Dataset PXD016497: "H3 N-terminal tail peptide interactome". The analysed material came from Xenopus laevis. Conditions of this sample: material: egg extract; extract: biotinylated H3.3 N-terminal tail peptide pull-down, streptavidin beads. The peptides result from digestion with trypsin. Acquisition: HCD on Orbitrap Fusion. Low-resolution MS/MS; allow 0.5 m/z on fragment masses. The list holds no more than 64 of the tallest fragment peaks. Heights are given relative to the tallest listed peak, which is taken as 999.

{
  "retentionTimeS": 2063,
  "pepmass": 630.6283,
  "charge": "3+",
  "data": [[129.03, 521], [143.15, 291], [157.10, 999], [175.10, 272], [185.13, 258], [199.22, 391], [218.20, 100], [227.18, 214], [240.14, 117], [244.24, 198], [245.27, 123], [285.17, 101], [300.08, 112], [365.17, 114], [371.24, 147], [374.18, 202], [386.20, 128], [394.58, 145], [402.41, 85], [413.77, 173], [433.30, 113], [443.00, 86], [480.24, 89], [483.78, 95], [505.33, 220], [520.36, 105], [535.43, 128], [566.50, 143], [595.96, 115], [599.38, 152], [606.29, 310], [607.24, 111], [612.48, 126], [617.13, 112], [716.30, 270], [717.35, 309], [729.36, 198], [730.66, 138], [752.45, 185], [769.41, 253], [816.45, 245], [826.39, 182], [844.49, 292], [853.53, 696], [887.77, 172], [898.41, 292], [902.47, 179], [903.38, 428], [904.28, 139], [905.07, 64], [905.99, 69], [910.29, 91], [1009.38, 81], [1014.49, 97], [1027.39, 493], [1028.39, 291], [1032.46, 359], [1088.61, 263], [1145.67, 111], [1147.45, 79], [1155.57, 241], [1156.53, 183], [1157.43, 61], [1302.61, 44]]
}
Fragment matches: a2 or y1-H2O = 157.10, y1 = 175.10, b2 = 185.13, y2-H2O = 285.17, b3 = 300.08, y3 = 374.18, y4 = 505.33, y5 = 606.29, y5 13C = 607.24, b7-H2O = 717.35, y12^2+ = 752.45, y6 = 769.41, y14-H2O^2+ = 844.49, y14^2+ = 853.53, y7 = 898.41, y15^2+ = 910.29, y8 = 1027.39, y8 13C = 1028.39, y9 = 1155.57, y9 13C = 1156.53, y10 = 1302.61
Leading candidate: AIDSSNFKEEYTMAQR (confidence 99%)
Mods: none | Formula: C80H124N22O29S | Error: +0.3 ppm | Matched intensity: 45% | Backbone bonds with an ion: 13 of 15 | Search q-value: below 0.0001 | Residues whose order the peaks leave open: S5-N6, A14-Q15